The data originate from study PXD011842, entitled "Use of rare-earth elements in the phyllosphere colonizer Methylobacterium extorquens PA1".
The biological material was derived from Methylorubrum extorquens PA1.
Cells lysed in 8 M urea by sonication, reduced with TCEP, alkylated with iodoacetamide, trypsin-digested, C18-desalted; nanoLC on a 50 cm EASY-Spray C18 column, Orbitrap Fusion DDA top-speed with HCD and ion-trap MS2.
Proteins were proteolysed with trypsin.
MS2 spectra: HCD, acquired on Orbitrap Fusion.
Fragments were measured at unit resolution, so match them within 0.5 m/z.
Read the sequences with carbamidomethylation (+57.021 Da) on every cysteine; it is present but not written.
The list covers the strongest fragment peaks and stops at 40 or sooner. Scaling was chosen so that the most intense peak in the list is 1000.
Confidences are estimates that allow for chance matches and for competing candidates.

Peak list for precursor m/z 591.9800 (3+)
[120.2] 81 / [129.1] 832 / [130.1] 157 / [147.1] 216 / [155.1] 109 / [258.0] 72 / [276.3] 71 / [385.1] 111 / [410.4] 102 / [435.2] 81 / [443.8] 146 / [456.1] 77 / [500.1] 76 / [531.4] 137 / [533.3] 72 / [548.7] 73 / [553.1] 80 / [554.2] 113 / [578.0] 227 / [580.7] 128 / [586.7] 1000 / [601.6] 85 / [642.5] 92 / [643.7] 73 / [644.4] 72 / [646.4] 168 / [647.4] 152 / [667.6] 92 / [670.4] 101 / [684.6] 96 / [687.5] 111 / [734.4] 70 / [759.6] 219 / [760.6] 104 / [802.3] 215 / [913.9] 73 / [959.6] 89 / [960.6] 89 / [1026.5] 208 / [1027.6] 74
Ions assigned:
147.1	y1 +K
276.3	y2 +E
531.4	y5 +AAL
646.4	y6 +D
759.6	y7 +I
959.6	y9 +AE
802.3	y15²⁺
443.8	b8²⁺
129.1	y1-H2O
258.0	y2-H2O
670.4	b6-NH3
684.6	b13-H2O²⁺
760.6	y7 M+1
Peptide candidates:
* (carb)-KDDTALKAEIDAALEK, probability 0.80
* K(carb)DDTALKAEIDAALEK, probability 0.05
The peaks do not settle the modification site.
Measured neutral mass: 1772.918 Da